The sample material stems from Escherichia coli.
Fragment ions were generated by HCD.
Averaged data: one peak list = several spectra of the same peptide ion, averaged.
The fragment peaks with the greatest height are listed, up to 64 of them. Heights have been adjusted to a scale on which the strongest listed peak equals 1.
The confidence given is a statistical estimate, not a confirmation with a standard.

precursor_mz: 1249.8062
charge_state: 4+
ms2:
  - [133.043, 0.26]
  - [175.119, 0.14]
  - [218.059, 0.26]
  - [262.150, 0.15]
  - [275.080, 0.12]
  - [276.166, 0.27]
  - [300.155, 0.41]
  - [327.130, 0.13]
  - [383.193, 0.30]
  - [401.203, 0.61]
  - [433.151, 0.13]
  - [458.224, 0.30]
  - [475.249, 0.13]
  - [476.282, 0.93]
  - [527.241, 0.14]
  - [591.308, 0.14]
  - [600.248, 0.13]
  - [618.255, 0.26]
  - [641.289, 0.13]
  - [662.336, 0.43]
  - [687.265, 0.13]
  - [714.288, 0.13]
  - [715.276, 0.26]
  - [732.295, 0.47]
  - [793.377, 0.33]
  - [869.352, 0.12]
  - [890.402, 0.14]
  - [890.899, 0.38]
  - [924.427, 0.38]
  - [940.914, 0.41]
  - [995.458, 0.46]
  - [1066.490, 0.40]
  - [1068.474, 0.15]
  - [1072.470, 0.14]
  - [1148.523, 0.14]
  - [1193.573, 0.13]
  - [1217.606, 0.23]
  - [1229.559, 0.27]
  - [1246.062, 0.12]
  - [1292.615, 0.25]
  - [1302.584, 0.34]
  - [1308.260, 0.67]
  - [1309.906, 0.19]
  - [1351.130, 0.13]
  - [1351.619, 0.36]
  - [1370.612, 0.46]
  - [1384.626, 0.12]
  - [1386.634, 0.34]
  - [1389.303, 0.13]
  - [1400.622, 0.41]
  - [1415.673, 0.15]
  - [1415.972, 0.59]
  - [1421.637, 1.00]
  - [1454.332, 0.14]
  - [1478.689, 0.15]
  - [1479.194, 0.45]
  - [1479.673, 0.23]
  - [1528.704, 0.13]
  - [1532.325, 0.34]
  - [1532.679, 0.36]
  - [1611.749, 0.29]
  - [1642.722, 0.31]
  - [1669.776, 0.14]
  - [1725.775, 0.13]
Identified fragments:
y1: 175.12
y2: 262.15
y4: 476.28
y5: 591.31
y6: 662.34
y7: 793.38
y8: 924.43
y9: 995.46
y10: 1066.49
y11: 1229.56
y13: 1400.62
y14: 1528.70
y15: 1642.72
y16^2+: 890.40
y17^2+: 940.91
y24^2+: 1351.62
y27^2+: 1479.19
y29^2+: 1611.75
y31^2+: 1725.78
y33^3+: 1193.57
y42^3+: 1532.68
b3: 300.16
b4: 401.20
b5: 458.22
b6: 618.26
b7: 732.30
b10: 1072.47
b4-18: 383.19
b6-18: 600.25
b7-18: 714.29
b7-17: 715.28
b9-17: 869.35
b20-17^2+: 1068.47
internal GC[Carbamidomethyl]: 218.06
internal C[Carbamidomethyl]N: 275.08
internal TGC[Carbamidomethyl]N: 433.15
C(cam) immonium: 133.04
y27^2+ isotope: 1479.67
Peptide candidates:
1) ADLTGC[Carbamidomethyl]NPGWGC[Carbamidomethyl]EGAIN[Deamidated]HQLAAYELTN[Deamidated]TVTHNQGNYAAMMADTISR: 0.80
2) ADLTGC[Carbamidomethyl]N[Deamidated]PGWGC[Carbamidomethyl]EGAIN[Deamidated]HQLAAYELTNTVTHNQGNYAAMMADTISR: 0.15
From protein: Glycine betaine/proline betaine-binding periplasmic protein (proX, P0AFM2)
Location: 152-197